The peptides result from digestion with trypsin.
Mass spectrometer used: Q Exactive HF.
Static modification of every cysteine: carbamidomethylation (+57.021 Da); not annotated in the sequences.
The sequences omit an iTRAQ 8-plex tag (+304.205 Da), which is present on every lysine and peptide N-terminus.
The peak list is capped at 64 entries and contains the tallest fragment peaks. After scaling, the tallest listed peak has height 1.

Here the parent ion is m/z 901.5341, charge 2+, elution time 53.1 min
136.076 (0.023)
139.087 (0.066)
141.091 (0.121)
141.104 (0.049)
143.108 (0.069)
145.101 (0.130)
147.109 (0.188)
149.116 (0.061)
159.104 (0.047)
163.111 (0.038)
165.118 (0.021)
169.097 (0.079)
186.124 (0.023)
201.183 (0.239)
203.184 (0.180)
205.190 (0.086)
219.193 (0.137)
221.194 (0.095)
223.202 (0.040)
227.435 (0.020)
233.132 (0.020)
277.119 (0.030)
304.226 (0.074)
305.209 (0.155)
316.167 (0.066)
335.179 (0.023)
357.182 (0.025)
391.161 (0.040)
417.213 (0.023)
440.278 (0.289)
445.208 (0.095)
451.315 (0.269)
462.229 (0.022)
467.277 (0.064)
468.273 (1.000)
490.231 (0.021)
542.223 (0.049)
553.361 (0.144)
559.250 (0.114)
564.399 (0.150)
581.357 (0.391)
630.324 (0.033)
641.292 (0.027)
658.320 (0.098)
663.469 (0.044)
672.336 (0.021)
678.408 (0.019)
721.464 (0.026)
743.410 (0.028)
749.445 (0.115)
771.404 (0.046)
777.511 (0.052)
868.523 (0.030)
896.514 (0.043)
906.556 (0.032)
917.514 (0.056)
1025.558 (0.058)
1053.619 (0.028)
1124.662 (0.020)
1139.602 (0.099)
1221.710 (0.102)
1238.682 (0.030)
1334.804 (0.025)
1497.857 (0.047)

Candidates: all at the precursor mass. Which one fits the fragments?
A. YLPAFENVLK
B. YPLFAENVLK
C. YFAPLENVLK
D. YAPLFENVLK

A.

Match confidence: 99%
Ion assignments: immonium Y at 136.076, internal-PA-CO at 141.104, internal-PA at 169.097, internal-FE at 277.119, intact tag at 305.209, internal-PAF at 316.167, internal-FEN at 391.161, a(1) at 440.278, internal-PAFE at 445.208, y(1) at 451.315, b(1) at 468.273, internal-FENV at 490.231, a(2) at 553.361, internal-PAFEN at 559.250, y(2) at 564.399, b(2) at 581.357, internal-PAFENV at 658.320, y(3) at 663.469, b(3) at 678.408, b(4) at 749.445, y(4) at 777.511, a(5) at 868.523, b(5) at 896.514, y(5) at 906.556, b(6) at 1025.558, y(6) at 1053.619, y(7) at 1124.662, b(7) at 1139.602, y(8) at 1221.710, b(8) at 1238.682, y(9) at 1334.804